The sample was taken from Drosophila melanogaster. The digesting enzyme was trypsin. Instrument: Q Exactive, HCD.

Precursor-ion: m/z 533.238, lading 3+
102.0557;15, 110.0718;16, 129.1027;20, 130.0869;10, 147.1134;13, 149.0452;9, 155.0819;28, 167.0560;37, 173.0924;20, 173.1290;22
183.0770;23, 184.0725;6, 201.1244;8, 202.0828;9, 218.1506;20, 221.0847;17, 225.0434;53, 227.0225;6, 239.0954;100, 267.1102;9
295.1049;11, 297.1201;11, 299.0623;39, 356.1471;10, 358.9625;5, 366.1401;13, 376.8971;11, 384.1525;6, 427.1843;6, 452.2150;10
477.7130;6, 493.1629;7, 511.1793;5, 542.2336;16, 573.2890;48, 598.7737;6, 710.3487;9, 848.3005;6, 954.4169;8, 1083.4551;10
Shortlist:
1) EANSIEDEHPEEAK | very strong, 99%
Theoretical neutral mass: 1596.6904 Da
Share of listed intensity explained: 42%
Backbone bonds with an ion: 7 of 13
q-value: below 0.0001
From protein: Spectrin beta chain (beta-Spec, Q00963)
Taxon: Drosophila melanogaster
Matched peaks:
y1 +K 147.11
y2 +A 218.15
y5 +PEE 573.29
y6 +H 710.35
y8 +DE 954.42
y8++ 477.71
y9 +E 1083.46
y9++ 542.23
y10++ +I 598.77
y1-H2O 129.10
y1-NH3 130.09
y2-NH3 201.12
b2-H2O 183.08
b3-H2O 297.12
b4-H2O 384.15
a1 102.06
a2 173.09
PEE internal 356.15
PEEA internal 427.18
EDEH internal 511.18
Imm-H 110.07